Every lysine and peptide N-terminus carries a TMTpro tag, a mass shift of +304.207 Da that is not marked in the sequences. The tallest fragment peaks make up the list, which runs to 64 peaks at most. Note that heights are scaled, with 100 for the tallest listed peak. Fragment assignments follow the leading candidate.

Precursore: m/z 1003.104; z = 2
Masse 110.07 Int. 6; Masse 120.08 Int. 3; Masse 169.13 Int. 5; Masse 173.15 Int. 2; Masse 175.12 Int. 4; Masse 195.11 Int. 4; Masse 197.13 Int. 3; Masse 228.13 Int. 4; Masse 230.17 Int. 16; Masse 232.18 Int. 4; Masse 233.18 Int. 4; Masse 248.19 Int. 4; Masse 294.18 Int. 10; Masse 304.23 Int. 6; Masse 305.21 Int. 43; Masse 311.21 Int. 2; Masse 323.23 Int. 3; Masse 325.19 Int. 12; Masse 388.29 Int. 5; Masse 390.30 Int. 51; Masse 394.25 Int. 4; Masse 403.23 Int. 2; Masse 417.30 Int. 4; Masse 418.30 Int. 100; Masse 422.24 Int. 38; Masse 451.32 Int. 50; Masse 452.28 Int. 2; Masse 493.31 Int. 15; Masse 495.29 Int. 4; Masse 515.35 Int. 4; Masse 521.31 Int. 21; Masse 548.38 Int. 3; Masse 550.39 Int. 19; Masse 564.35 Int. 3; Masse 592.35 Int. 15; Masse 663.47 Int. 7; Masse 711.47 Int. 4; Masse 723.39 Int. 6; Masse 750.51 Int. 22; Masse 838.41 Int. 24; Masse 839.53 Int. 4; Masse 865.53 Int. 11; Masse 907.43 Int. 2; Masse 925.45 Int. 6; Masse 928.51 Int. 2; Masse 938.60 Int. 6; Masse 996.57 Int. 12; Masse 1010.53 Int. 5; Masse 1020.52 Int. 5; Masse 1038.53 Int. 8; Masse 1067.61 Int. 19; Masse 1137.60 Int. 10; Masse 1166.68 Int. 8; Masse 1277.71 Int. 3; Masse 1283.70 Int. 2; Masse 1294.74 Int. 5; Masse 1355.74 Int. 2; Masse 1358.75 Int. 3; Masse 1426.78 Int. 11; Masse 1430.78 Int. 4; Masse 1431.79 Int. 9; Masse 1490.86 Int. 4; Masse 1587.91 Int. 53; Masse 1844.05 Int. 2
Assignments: 451.32 [y1+], 550.39 [y2+], 663.47 [y3+], 750.51 [y4+], 865.53 [y5+], 996.57 [y6+], 1067.61 [y7+], 1166.68 [y8+], 1294.74 [y9+], 1490.86 [y11+], 1587.91 [y12+], 418.30 [b1+], 515.35 [b2+], 711.47 [b4+], 839.53 [b5+], 938.60 [b6+], 1277.71 [y9-NH3+], 390.30 [a1+], 169.13 [int PV-CO], 195.11 [int PP], 197.13 [int PV], 228.13 [int VQ], 294.18 [int PPV], 325.19 [int PVQ], 422.24 [int PPVQ], 495.29 [int PVQVA], 521.31 [int PPVQV], 592.35 [int PPVQVA], 305.21 [intact tag]
Possible identities:
* LPPVQVAMDSLVK (0.99)
Formula: C79[13C]14H159N17[15N]4O24S
Calculated mass: 2004.1939 Da
Share of listed intensity explained: 73%
Bond coverage: 11 of 12
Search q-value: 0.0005
From protein: Hydroxyacid-oxoacid transhydrogenase, mitochondrial (ADHFE1, Q8IWW8)
Protein's organism: Homo sapiens
Precursor neutral mass: 2004.193 Da
Residues the ladder does not order: P3-V4

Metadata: Biological source: Homo sapiens. The digesting enzyme was trypsin. MS/MS acquired on Q Exactive HF-X. The software merged each recognised isotope cluster into one peak at charge 1.